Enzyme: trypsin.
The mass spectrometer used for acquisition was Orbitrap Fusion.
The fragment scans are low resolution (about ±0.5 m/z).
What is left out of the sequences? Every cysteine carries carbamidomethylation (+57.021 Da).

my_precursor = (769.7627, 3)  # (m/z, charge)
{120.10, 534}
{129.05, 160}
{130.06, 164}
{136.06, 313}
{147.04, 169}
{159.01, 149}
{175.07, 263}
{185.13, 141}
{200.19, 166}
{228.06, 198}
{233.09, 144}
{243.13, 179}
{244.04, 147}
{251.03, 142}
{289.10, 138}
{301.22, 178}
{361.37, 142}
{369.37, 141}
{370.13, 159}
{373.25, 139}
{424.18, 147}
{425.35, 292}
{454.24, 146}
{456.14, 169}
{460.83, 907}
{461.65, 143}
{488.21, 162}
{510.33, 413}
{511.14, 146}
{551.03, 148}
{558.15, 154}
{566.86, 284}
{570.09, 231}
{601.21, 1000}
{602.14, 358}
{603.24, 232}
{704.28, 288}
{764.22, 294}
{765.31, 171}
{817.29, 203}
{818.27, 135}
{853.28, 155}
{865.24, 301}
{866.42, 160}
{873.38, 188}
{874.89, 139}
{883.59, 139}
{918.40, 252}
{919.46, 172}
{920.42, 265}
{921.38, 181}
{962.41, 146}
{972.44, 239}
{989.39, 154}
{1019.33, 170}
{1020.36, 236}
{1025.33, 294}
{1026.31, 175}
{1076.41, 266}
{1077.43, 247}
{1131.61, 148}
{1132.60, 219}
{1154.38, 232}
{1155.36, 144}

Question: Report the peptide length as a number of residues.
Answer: Residues: 21.

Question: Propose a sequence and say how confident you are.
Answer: HLPPIYQAVLVSATLTDDVVR [confident]

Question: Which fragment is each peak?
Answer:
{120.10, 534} n/a
{129.05, 160} n/a
{130.06, 164} n/a
{136.06, 313} Imm-Y
{147.04, 169} n/a
{159.01, 149} n/a
{175.07, 263} y1
{185.13, 141} n/a
{200.19, 166} n/a
{228.06, 198} n/a
{233.09, 144} b2-18
{243.13, 179} n/a
{244.04, 147} n/a
{251.03, 142} b2
{289.10, 138} n/a
{301.22, 178} n/a
{361.37, 142} b6(2+)
{369.37, 141} n/a
{370.13, 159} n/a
{373.25, 139} y3
{424.18, 147} n/a
{425.35, 292} b7(2+)
{454.24, 146} n/a
{456.14, 169} n/a
{460.83, 907} b8(2+)
{461.65, 143} n/a
{488.21, 162} y4
{510.33, 413} b9(2+)
{511.14, 146} n/a
{551.03, 148} n/a
{558.15, 154} n/a
{566.86, 284} b10(2+)
{570.09, 231} n/a
{601.21, 1000} n/a
{602.14, 358} n/a
{603.24, 232} y5
{704.28, 288} y6
{764.22, 294} n/a
{765.31, 171} n/a
{817.29, 203} y7
{818.27, 135} y7 13C
{853.28, 155} n/a
{865.24, 301} n/a
{866.42, 160} n/a
{873.38, 188} n/a
{874.89, 139} n/a
{883.59, 139} n/a
{918.40, 252} y8
{919.46, 172} y8 13C
{920.42, 265} b8
{921.38, 181} b8 13C
{962.41, 146} n/a
{972.44, 239} y9-17
{989.39, 154} y9
{1019.33, 170} n/a
{1020.36, 236} n/a
{1025.33, 294} n/a
{1026.31, 175} n/a
{1076.41, 266} y10
{1077.43, 247} n/a
{1131.61, 148} n/a
{1132.60, 219} b10
{1154.38, 232} n/a
{1155.36, 144} n/a